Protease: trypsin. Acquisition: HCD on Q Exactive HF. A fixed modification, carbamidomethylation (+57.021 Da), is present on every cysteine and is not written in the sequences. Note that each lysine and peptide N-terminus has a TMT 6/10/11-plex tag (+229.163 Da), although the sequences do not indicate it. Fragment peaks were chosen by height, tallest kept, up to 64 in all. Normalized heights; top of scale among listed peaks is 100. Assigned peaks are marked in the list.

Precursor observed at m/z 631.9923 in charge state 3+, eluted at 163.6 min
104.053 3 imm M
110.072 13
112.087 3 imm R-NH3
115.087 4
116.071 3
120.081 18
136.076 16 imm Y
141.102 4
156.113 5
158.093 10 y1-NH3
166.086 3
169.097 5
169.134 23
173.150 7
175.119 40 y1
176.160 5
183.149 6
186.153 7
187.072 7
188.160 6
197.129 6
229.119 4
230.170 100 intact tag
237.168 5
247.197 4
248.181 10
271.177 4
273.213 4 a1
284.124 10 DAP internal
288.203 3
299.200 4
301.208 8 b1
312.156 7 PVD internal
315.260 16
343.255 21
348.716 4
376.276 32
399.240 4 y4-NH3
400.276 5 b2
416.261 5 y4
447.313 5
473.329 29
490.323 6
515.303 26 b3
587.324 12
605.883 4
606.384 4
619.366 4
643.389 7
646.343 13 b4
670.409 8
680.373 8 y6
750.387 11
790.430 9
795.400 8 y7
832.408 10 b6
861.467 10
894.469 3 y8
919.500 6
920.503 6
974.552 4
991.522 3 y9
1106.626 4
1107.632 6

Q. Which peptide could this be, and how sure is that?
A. {"AVDMADAPVDYTGLAR": "95%"}

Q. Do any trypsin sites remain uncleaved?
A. Zero.